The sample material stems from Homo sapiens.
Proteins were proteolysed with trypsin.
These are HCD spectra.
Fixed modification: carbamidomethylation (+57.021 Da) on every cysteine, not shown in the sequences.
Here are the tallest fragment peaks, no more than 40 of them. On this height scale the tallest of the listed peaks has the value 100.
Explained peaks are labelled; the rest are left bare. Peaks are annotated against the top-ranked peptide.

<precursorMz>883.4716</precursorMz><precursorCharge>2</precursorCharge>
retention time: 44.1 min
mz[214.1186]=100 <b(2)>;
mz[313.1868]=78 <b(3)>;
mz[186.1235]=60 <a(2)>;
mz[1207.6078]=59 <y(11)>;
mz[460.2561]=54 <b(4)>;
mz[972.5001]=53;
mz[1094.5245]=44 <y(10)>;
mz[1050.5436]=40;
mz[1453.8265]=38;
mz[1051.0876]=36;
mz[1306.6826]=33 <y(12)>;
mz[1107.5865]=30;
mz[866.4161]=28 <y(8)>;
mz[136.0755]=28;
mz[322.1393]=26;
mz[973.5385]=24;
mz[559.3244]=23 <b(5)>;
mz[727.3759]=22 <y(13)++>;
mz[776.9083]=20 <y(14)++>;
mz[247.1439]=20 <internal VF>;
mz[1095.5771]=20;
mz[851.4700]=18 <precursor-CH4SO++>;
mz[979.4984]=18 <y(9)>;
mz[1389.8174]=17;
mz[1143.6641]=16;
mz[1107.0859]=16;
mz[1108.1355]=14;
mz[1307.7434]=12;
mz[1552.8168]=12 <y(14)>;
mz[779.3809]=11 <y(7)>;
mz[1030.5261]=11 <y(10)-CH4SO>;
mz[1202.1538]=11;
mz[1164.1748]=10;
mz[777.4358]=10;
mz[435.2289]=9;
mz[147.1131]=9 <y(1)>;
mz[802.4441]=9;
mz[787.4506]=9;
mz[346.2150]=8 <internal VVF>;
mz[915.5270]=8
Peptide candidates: {"NVVFVIDISGSM[Oxidation]RGQK": "90%"}
PTMs: oxidation on M12
Calculated mass: 1764.9193 Da
Explained intensity: 59%
Source protein: Inter-alpha-trypsin inhibitor heavy chain H1 (ITIH1, P19827)
Residues: 292-307
Residues the ladder does not order: N1-V2, G10-Q15